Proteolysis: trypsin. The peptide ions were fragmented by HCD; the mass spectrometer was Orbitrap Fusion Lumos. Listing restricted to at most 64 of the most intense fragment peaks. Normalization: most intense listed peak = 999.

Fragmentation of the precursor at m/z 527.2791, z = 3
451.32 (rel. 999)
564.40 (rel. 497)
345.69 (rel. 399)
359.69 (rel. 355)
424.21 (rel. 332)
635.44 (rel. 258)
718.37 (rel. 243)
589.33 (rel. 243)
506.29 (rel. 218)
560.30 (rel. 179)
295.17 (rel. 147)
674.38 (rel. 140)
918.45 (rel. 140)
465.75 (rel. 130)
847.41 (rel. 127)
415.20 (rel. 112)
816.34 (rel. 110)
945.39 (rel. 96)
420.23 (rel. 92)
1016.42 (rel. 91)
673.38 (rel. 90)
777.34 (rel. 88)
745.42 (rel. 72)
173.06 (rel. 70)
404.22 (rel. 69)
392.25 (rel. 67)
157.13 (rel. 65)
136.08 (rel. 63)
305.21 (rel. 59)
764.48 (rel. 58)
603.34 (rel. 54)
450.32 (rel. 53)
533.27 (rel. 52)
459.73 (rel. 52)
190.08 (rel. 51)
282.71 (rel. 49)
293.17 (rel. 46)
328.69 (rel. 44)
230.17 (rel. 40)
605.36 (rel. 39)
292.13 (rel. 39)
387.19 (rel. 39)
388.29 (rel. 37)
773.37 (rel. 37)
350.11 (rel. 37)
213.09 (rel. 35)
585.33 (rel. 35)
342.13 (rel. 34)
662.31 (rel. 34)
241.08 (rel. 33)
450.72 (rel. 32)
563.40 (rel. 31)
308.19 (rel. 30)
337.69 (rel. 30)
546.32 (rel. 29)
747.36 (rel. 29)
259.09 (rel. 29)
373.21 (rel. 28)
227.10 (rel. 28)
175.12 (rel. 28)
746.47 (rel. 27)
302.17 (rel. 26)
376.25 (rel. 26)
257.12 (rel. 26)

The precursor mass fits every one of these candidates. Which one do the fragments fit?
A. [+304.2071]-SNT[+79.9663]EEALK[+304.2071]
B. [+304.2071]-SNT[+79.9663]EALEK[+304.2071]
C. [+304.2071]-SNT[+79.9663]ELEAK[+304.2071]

(A)

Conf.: 0.99
Peak annotations:
y1	451.32
y2	564.40
y3	635.44
b4-H3PO4	718.37
b3-H3PO4	589.33
b2	506.29
b6-H3PO4	918.45
b5-H3PO4	847.41
b4	816.34
b5	945.39
b6	1016.42
b1	392.25
whole tag	305.21
y4	764.48
y2++	282.71
EE-H2O internal	241.08
EE internal	259.09
y4-H2O	746.47